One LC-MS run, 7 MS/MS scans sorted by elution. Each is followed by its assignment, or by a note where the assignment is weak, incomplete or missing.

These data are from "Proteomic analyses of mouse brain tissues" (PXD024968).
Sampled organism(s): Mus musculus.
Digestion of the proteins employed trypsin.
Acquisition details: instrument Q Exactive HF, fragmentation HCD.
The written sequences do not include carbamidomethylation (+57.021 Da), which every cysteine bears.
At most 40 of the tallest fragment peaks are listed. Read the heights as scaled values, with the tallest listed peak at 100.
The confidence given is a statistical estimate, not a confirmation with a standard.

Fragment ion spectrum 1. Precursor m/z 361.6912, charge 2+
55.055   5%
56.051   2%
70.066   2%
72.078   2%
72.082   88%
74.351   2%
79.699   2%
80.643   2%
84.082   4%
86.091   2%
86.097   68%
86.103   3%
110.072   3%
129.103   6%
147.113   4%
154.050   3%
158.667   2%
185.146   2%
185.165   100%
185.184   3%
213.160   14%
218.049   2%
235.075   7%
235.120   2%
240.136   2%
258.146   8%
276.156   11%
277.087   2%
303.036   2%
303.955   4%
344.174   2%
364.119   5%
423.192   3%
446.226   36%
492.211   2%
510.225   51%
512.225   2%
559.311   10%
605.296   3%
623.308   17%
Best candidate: TGVSTEK isolated at M+1
Conf.: moderate
Matched peaks: 72.082 imm(V), 446.226 b5, 276.156 y2, 258.146 b3, 129.103 y1-H2O, 147.113 y1, 84.082 imm(K-NH3), 240.136 b3-H2O

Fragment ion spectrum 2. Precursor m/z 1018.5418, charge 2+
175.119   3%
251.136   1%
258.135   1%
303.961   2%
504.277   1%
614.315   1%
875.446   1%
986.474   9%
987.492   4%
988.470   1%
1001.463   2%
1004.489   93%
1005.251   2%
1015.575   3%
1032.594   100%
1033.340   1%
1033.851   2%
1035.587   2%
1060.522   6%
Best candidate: no reliable match

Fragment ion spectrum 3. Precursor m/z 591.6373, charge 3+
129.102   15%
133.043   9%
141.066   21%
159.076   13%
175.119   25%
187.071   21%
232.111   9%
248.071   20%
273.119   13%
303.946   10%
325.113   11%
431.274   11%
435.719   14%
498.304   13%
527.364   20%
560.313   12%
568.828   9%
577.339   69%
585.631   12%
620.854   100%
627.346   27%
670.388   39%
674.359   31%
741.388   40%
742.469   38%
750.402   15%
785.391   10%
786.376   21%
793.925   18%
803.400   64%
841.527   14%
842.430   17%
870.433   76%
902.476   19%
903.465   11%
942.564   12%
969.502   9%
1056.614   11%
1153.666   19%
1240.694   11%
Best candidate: ADSCVSPNTVSQPLK(me)R
Conf.: strong
Other contenders: VRELENEVENEQKR isolated at M+1 (very weak)
Formula: C73H125N23O26S | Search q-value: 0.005
Matched peaks, taking the likeliest candidate: 620.854 y11²⁺, 577.339 y10²⁺, 741.388 y13-H2O²⁺, 670.388 y12²⁺, 175.119 y1, 187.071 b2, 527.364 y4, 248.071 internal SC, 1153.666 y10, 793.925 y14²⁺, 842.430 y15-H2O²⁺, 750.402 y13²⁺, 841.527 y7, 159.076 a2, 942.564 y8, 585.631 precursor-H2O³⁺, 1056.614 y9, 1240.694 y11, 568.828 y10-NH3²⁺, 133.043 imm(C(cam))

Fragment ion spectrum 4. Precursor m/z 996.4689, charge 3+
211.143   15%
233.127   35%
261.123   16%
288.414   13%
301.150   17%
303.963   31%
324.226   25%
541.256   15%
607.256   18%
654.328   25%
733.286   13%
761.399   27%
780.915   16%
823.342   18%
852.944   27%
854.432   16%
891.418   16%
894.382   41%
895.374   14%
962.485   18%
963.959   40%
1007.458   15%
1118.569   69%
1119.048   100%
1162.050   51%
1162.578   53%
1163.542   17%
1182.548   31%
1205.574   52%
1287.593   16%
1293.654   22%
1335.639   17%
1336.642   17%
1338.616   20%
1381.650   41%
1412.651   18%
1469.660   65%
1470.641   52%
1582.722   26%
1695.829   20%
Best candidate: AGMGPYSSPSEQVLLGGPNHLASEEESSR isolated at M+1
Conf.: strong
Formula: C125H196N36O47S | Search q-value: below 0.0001
Matched peaks: 1469.660 y14, 1205.574 y23²⁺, 1162.050 y22²⁺, 894.382 y8, 1582.722 y15, 1338.616 y12-NH3, 1695.829 y16, 607.256 y5, 823.342 y7, 1412.651 y13, 1335.639 y25²⁺, 1007.458 y9, 733.286 b8-H2O

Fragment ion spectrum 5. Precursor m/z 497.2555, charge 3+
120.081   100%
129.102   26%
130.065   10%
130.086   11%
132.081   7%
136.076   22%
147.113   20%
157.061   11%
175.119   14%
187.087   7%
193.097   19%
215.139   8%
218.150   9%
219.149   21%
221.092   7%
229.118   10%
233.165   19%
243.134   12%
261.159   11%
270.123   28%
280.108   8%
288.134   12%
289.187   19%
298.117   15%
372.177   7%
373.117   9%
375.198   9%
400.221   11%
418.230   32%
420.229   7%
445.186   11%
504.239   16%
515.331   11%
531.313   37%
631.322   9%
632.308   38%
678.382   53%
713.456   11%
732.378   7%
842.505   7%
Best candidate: LEELEEIDISGNK isolated at M+1
Conf.: weak
Matched peaks: 129.102 y1-H2O, 147.113 y1, 243.134 b2, 261.159 y2, 130.086 y1-NH3, 215.139 a2, 372.177 b3

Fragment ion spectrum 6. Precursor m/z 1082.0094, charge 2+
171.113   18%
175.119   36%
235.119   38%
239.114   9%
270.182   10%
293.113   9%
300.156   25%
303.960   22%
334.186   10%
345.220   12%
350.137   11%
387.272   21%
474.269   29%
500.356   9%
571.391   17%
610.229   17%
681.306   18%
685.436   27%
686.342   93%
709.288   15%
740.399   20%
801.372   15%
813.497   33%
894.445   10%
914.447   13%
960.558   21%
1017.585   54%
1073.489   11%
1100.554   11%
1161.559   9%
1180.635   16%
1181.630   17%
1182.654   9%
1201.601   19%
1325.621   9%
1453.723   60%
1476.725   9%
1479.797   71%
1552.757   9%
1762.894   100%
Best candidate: EMDPHVPNVTSLCLQYMK isolated at M+1
Conf.: very weak
Matched peaks: 1453.723 y12, 681.306 a6, 610.229 b5, 709.288 b6, 1552.757 y13

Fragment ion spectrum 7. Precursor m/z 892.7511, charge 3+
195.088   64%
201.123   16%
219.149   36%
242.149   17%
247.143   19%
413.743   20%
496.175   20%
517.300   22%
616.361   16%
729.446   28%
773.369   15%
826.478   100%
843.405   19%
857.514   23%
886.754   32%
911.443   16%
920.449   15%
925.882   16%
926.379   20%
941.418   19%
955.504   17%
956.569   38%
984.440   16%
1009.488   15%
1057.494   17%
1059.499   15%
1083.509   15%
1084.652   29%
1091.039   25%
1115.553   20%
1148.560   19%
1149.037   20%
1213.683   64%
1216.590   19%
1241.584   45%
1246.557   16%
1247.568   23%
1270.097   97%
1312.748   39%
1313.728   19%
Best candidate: not identified